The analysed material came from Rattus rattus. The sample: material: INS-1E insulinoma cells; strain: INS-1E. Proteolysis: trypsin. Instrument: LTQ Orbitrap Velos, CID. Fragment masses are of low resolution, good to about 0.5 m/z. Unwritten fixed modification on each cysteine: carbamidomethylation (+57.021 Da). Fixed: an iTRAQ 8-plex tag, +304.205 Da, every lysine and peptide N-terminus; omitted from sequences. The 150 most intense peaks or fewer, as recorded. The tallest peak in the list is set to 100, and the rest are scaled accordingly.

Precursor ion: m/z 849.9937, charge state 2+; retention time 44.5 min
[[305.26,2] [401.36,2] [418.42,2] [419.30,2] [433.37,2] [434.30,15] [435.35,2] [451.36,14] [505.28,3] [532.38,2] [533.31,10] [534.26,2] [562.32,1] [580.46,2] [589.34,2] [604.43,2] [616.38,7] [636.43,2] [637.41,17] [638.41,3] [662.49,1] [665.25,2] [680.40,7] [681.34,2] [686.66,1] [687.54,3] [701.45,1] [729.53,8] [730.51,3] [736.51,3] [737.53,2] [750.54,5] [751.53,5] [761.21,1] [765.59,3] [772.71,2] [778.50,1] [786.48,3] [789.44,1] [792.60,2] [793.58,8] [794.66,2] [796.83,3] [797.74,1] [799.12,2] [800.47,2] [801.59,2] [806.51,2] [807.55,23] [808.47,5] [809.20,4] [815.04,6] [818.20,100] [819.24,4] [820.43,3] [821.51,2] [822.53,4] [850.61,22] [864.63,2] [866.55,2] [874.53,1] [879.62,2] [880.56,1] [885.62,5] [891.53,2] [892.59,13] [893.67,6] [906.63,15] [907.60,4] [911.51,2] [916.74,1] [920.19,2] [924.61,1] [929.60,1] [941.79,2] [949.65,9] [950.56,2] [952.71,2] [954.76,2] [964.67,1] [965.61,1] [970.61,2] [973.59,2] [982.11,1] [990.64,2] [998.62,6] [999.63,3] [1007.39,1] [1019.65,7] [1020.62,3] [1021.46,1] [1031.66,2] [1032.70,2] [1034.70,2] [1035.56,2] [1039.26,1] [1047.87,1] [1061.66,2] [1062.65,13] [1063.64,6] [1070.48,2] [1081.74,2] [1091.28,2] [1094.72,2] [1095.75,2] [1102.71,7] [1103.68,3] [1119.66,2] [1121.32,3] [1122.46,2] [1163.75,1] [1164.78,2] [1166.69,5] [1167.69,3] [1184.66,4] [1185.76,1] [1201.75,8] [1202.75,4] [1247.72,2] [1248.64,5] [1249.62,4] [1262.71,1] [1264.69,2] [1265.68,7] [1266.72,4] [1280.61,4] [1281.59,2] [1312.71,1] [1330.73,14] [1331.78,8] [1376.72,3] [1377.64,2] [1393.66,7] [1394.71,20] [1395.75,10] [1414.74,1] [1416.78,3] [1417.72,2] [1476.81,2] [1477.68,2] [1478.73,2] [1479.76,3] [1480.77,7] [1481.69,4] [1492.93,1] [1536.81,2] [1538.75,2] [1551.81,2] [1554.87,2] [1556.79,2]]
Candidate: EVM(ox)IVGIGEK
Match probability: 99%
Modifications: oxidation on M3; Elemental formula: C61[13C]14H131N17[15N]2O22S; Monoisotopic mass: 1697.9847 Da; Explained intensity: 33%; Precursor neutral mass: 1697.973 Da; Stretches of unproven order: none
Explained peaks:
b1	434.30
b1 13C	435.35
y1	451.36
a2	505.28
b2	533.31
b2 13C	534.26
y3	637.41
y3 13C	638.41
b3	680.40
b3 13C	681.34
y4	750.54
a4	765.59
b4	793.58
b4 13C	794.66
y5	807.55
y5 13C	808.47
b5	892.59
b5 13C	893.67
y6	906.63
y6 13C	907.60
b6	949.65
b6 13C	950.56
y7	1019.65
y7 13C	1020.62
b7	1062.65
b7 13C	1063.64
b8	1119.66
y8	1166.69
y8 13C	1167.69
y9-H2O	1247.72
b9	1248.64
b9 13C	1249.62